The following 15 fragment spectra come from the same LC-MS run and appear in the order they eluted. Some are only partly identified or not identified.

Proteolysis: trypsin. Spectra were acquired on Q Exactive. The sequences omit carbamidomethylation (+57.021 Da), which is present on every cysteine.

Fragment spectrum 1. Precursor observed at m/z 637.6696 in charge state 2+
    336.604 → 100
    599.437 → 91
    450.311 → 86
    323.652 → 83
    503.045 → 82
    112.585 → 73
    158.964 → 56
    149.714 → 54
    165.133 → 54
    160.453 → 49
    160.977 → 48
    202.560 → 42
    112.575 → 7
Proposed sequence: no peptide assigned
Neutral mass: 1273.325 Da

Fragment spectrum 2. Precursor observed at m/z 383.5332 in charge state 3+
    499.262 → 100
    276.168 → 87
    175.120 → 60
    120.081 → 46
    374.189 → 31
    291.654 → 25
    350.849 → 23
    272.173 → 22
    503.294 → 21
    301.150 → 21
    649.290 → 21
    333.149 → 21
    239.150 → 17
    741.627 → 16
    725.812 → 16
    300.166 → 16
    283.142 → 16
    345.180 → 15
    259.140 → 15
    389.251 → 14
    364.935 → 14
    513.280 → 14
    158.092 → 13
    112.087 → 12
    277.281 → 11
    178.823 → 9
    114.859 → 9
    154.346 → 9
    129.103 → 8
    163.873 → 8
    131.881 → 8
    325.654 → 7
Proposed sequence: VRENM[+15.9949]NLTR, probability 0.90
Modifications: oxidation on M5
Neutral mass: 1147.578 Da
Annotated peaks:
175.12 → y1
276.17 → y2
389.25 → y3
503.29 → y4
499.26 → b4
158.09 → y1-NH3
259.14 → y2-NH3
239.15 → b2-NH3
120.08 → b2-NH3++
112.09 → immonium R-NH3

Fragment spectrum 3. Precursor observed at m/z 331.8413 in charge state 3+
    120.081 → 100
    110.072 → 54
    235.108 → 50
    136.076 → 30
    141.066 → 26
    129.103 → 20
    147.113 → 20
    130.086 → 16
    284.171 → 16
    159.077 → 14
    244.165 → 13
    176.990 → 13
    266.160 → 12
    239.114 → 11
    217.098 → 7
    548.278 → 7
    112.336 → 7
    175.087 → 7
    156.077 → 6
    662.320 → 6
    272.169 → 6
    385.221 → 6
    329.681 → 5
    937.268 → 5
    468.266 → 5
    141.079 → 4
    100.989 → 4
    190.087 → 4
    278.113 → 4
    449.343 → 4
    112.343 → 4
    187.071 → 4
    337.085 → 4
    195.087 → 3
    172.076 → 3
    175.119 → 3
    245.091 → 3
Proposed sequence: none found
Neutral mass: 992.502 Da

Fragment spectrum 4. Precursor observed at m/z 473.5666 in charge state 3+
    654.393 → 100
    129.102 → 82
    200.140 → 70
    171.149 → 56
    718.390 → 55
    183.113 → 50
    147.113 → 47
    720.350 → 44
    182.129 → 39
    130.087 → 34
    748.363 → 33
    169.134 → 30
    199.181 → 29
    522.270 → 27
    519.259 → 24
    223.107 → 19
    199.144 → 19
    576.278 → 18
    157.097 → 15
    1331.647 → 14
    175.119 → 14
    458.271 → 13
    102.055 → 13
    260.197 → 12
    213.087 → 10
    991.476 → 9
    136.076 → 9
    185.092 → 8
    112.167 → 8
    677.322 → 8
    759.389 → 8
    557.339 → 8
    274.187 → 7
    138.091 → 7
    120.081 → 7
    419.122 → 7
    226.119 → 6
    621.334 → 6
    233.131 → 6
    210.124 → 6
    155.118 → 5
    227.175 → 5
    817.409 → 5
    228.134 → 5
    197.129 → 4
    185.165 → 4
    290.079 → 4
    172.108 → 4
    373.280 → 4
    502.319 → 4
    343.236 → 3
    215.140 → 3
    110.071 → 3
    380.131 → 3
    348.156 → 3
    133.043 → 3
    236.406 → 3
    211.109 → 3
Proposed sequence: SPDKAECEEILK, probability 0.90
Modifications: only the fixed ones
Neutral mass: 1417.678 Da
Annotated peaks:
147.11 → y1
260.20 → y2
373.28 → y3
502.32 → y4
991.48 → y8
1331.65 → y11
185.09 → b2
129.10 → y1-H2O
130.09 → y1-NH3
157.10 → a2
102.06 → immonium E
133.04 → immonium C(cam)

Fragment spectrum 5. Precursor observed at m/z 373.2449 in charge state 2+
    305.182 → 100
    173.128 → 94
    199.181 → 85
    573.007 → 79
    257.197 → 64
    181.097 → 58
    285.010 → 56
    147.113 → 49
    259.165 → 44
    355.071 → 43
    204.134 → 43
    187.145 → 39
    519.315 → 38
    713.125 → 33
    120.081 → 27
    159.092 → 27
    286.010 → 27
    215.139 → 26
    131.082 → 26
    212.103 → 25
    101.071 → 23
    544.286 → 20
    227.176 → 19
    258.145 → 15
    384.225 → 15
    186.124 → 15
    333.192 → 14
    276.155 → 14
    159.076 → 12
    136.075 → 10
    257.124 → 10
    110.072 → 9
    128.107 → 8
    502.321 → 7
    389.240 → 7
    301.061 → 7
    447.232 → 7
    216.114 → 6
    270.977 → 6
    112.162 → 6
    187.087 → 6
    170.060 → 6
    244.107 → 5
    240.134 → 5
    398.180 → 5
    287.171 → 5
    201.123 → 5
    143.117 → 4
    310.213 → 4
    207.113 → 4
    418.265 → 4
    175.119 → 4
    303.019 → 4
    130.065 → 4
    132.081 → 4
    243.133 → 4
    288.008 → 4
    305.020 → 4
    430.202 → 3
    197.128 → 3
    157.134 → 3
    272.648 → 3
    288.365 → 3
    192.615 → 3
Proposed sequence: LITITGK, probability 0.85
Modifications: none
Neutral mass: 744.475 Da
Annotated peaks:
147.11 → y1
204.13 → y2
305.18 → y3
418.27 → y4
519.32 → y5
227.18 → b2
186.12 → y2-H2O
287.17 → y3-H2O
201.12 → y4-NH3++
310.21 → b3-H2O
199.18 → a2

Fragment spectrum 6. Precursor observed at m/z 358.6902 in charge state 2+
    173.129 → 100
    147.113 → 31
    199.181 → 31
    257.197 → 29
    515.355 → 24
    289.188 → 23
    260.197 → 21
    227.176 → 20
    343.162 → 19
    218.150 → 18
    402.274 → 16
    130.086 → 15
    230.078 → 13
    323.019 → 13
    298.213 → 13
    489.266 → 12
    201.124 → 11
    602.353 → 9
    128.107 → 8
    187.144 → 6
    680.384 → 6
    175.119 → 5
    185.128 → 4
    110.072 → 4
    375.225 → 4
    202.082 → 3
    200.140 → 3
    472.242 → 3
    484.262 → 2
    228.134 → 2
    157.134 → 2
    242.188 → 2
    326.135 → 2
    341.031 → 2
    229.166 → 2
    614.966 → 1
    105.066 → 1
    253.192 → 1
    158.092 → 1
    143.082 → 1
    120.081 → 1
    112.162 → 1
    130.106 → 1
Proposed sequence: none found
Neutral mass: 715.366 Da

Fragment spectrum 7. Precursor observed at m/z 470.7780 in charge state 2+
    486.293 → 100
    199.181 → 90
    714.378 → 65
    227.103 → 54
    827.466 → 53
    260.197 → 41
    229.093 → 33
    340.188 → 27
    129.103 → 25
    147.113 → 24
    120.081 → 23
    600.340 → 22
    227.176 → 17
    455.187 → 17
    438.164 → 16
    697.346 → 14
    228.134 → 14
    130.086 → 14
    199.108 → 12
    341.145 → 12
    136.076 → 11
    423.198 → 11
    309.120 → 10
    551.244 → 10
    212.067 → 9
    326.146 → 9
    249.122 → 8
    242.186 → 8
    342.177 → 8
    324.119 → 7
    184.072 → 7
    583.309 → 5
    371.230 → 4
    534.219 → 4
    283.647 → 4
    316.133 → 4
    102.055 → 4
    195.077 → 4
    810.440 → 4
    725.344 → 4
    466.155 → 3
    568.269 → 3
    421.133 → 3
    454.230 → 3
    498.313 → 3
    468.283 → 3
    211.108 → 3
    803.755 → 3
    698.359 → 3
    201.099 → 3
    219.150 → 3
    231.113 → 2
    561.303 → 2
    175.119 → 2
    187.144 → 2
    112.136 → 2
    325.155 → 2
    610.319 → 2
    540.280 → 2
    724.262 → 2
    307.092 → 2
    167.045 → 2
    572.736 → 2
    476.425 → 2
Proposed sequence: ILNNPELK, probability 0.98
Modifications: none
Neutral mass: 939.541 Da
Annotated peaks:
147.11 → y1
260.20 → y2
486.29 → y4
600.34 → y5
714.38 → y6
827.47 → y7
227.18 → b2
129.10 → y1-H2O
130.09 → y1-NH3
242.19 → y2-H2O
371.23 → y3-H2O
468.28 → y4-H2O
583.31 → y5-NH3
697.35 → y6-NH3
810.44 → y7-NH3
199.18 → a2
199.11 → int. PE-CO
201.10 → int. NN-CO
227.10 → int. PE
228.13 → int. LN
229.09 → int. NN
326.15 → int. NNP
340.19 → int. PEL
341.15 → int. NPE
342.18 → int. LNN
454.23 → int. NPEL
455.19 → int. NNPE
102.06 → immonium E

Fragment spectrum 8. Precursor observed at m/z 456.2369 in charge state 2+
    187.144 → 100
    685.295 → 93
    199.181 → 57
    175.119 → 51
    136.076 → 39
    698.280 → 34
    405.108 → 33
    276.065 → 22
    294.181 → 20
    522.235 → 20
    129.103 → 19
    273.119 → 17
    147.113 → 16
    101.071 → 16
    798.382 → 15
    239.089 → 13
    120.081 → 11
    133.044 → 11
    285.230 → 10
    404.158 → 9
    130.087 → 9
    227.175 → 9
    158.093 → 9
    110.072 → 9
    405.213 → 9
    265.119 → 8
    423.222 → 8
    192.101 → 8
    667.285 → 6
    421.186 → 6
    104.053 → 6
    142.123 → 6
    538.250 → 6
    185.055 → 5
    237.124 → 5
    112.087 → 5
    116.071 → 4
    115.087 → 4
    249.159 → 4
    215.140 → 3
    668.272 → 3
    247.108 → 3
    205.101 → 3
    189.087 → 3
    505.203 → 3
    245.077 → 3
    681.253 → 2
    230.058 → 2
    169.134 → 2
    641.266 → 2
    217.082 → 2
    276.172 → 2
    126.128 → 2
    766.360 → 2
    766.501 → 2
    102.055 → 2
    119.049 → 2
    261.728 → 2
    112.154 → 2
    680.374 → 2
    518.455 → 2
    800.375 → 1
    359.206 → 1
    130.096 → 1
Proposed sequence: IIYTMDR, probability 0.95
Modifications: none
Neutral mass: 910.459 Da
Annotated peaks:
175.12 → y1
421.19 → y3
522.24 → y4
685.30 → y5
798.38 → y6
227.18 → b2
158.09 → y1-NH3
273.12 → y2-NH3
404.16 → y3-NH3
505.20 → y4-NH3
667.29 → y5-H2O
668.27 → y5-NH3
199.18 → a2
237.12 → int. YT-CO
247.11 → int. YT-H2O
265.12 → int. YT
104.05 → immonium M
112.09 → immonium R-NH3
136.08 → immonium Y

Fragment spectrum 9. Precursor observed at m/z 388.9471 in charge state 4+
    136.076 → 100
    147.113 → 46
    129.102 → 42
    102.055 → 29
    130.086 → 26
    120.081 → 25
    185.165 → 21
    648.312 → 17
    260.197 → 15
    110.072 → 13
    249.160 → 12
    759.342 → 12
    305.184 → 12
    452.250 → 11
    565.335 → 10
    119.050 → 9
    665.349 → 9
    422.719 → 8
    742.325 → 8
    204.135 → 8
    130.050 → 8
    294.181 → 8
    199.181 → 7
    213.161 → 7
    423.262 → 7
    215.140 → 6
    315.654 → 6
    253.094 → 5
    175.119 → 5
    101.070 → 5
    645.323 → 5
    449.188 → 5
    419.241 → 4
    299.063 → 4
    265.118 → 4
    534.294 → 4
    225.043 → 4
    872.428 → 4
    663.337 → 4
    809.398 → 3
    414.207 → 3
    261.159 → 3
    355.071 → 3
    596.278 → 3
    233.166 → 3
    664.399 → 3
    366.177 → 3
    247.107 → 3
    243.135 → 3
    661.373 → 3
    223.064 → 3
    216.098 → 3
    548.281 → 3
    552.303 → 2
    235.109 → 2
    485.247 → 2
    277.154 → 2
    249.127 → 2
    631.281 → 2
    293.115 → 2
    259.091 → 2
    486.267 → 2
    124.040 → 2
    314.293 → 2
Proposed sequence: YKDHSQLEEYIK, probability 0.99
Modifications: none
Neutral mass: 1551.759 Da
Annotated peaks:
147.11 → y1
260.20 → y2
423.26 → y3
552.30 → y4
631.28 → b5
759.34 → b6
872.43 → b7
129.10 → y1-H2O
130.09 → y1-NH3
534.29 → y4-H2O
663.34 → y5-H2O
215.14 → int. LE-CO
216.10 → int. SQ
243.14 → int. LE
249.16 → int. YI-CO
253.09 → int. DH
259.09 → int. EE
265.12 → int. EY-CO
277.15 → int. YI
293.12 → int. EY
101.07 → immonium Q
102.06 → immonium E
110.07 → immonium H
136.08 → immonium Y
Likely also present: IVIFTGK/2 at m/z 389.25, with y2 204.14, b2 213.16, y3 305.18, y4 452.25, y5 565.34, y6 664.40

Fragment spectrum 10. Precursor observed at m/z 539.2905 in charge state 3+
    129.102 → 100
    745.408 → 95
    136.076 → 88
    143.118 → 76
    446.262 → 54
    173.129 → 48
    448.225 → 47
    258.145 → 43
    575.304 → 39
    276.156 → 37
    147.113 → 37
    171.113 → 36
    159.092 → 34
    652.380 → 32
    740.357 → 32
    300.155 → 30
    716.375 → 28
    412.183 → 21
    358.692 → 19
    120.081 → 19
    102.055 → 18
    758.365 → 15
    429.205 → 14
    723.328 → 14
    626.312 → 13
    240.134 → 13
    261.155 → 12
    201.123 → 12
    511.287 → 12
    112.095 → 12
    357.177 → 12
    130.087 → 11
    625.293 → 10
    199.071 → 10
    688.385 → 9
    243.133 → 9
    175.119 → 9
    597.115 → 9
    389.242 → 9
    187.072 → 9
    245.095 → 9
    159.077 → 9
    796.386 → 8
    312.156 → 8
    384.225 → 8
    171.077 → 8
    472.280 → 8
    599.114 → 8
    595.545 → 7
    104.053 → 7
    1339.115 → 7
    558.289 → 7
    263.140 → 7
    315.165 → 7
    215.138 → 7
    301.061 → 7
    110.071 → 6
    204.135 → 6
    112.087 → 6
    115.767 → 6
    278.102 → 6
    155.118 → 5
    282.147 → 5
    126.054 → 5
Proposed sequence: ESIKADNIGLEGLEK, probability 0.99
Modifications: none
Neutral mass: 1614.850 Da
Annotated peaks:
147.11 → y1
276.16 → y2
389.24 → y3
446.26 → y4
575.30 → y5
688.39 → y6
745.41 → y7
758.37 → b7
129.10 → y1-H2O
130.09 → y1-NH3
258.15 → y2-H2O
199.07 → b2-H2O
312.16 → b3-H2O
511.29 → b5-H2O
626.31 → b6-H2O
740.36 → b7-H2O
102.06 → a1
282.15 → int. GLE-H2O
300.16 → int. GLE
315.17 → int. KAD
357.18 → int. GLEG

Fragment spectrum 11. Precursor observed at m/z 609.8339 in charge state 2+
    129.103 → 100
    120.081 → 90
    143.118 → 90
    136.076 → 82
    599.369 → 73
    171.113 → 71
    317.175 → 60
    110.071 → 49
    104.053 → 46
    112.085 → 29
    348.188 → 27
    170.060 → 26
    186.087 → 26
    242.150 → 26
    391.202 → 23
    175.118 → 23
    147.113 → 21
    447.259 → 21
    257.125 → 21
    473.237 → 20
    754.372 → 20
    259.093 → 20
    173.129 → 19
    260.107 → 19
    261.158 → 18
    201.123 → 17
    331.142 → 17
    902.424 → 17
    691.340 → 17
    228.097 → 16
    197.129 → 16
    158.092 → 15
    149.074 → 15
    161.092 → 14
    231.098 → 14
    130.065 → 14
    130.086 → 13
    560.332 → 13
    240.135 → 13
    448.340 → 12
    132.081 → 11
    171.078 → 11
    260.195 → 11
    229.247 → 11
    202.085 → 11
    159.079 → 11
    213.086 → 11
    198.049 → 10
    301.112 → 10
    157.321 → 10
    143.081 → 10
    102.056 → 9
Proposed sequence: EEISSLIVSNK, probability 0.90
Modifications: none
Neutral mass: 1217.653 Da
Annotated peaks:
147.11 → y1
261.16 → y2
348.19 → y3
447.26 → y4
560.33 → y5
259.09 → b2
129.10 → y1-H2O
130.09 → y1-NH3
102.06 → a1
231.10 → a2

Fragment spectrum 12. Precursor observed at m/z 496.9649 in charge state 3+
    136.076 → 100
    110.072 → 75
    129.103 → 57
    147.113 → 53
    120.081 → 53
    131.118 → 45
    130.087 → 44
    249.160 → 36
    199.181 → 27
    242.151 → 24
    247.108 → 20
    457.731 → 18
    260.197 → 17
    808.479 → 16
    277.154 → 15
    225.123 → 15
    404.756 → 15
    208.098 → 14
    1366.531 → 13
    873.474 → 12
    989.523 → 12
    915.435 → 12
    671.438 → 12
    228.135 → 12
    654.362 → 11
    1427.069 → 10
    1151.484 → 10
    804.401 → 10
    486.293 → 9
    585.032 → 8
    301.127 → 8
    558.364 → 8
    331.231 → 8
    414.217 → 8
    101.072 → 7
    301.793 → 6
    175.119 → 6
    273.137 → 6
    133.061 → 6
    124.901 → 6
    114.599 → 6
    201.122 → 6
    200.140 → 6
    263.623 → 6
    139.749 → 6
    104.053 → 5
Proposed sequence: no reliable match
Neutral mass: 1487.873 Da

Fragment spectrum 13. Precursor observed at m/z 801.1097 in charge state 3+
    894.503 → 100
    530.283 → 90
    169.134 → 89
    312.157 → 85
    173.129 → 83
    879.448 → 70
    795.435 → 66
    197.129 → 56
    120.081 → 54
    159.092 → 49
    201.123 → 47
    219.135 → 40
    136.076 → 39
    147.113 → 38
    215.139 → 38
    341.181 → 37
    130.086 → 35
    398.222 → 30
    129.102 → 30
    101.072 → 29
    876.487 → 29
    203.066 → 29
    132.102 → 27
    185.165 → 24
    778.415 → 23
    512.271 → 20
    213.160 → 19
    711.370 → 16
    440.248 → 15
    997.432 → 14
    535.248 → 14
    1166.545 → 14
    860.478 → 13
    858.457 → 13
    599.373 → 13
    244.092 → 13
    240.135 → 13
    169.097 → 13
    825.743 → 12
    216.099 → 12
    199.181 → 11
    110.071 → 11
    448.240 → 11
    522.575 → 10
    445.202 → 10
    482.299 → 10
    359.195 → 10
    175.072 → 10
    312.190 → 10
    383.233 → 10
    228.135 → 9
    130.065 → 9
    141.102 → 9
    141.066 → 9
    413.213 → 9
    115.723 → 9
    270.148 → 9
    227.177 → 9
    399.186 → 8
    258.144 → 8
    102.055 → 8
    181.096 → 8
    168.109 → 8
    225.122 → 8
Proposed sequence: none found
Neutral mass: 2400.307 Da

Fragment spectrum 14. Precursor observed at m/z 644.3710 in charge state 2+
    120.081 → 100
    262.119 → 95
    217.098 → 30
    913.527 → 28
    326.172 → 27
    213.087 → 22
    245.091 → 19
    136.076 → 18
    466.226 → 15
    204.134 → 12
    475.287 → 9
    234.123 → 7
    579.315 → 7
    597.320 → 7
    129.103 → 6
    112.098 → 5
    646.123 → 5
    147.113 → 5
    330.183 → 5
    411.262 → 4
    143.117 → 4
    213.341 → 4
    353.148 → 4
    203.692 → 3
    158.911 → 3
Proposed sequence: FNLPDILSAIGK, probability 0.90
Modifications: none
Neutral mass: 1286.727 Da
Annotated peaks:
147.11 → y1
204.13 → y2
475.29 → y5
913.53 → y9
262.12 → b2
129.10 → y1-H2O
245.09 → b2-NH3
234.12 → a2
213.09 → int. PD
326.17 → int. LPD
597.32 → int. PDILSA
120.08 → immonium F

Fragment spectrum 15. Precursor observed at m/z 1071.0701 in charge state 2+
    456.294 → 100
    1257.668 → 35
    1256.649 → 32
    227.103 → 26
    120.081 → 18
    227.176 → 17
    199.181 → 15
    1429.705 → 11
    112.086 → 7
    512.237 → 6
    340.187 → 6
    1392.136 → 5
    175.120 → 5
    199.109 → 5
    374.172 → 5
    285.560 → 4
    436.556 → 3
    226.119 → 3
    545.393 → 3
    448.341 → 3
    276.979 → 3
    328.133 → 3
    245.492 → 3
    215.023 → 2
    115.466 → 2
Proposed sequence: ILFPELGDPQEALFDPAIR, probability 0.60
Neutral mass: 2140.126 Da
Annotated peaks:
175.12 → y1
456.29 → y4
1256.65 → y11
227.18 → b2
199.18 → a2
199.11 → int. PE-CO
226.12 → int. PQ
227.10 → int. PE
340.19 → int. PEL
374.17 → int. FPE
512.24 → int. PELGD
112.09 → immonium R-NH3
120.08 → immonium F